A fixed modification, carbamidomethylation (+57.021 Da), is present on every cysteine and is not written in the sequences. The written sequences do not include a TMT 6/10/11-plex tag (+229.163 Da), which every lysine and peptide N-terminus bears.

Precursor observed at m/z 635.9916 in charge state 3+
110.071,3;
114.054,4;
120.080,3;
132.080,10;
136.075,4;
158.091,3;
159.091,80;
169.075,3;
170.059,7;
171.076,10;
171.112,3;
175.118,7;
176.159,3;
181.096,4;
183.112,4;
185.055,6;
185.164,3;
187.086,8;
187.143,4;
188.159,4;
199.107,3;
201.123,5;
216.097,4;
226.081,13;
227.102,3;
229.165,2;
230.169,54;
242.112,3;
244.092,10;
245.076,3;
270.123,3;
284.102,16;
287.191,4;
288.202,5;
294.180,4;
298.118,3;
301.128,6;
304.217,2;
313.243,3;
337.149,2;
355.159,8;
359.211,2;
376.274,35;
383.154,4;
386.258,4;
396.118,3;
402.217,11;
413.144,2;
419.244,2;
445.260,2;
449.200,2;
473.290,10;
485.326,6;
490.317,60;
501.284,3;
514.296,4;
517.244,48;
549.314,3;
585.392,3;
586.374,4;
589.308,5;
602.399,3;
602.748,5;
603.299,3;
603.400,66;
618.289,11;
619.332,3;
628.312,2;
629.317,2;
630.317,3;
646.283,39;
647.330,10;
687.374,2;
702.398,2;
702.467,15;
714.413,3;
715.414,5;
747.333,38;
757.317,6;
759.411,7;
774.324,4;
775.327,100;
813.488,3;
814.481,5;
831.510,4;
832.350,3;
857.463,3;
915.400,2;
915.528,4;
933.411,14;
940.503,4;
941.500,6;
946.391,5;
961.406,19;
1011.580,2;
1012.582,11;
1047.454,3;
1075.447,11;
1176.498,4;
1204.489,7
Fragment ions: 376.274 is y1, 490.317 is y2, 603.400 is y3, 702.467 is y4, 831.510 is y5, 287.191 is b1, 402.217 is b2, 517.244 is b3, 646.283 is b4, 775.327 is b5, 961.406 is b6, 1075.447 is b7, 1204.489 is b8, 585.392 is y3-18, 586.374 is y3-17, 814.481 is y5-17, 757.317 is b5-18, 618.289 is a4, 747.333 is a5, 933.411 is a6, 1047.454 is a7, 1176.498 is a8, 630.317 is precursor-17^3+, 216.097 is internal NE-28, 226.081 is internal NE-18, 244.092 is internal NE, 245.076 is internal DE, 301.128 is internal WN, 159.091 is W immonium, 230.169 is intact tag
Peptide: GDDEEWNEVLNK (very high, 99%)
Modifications: only the fixed ones; Bond coverage: 11 of 11; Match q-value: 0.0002; Source protein: RNA cytidine acetyltransferase (NAT10, Q9H0A0); Measured neutral mass: 1904.953 Da; Order not fixed by the main ion series: none

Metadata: Source species: Homo sapiens. For digestion, trypsin was used. Measurements were performed with Q Exactive as the instrument.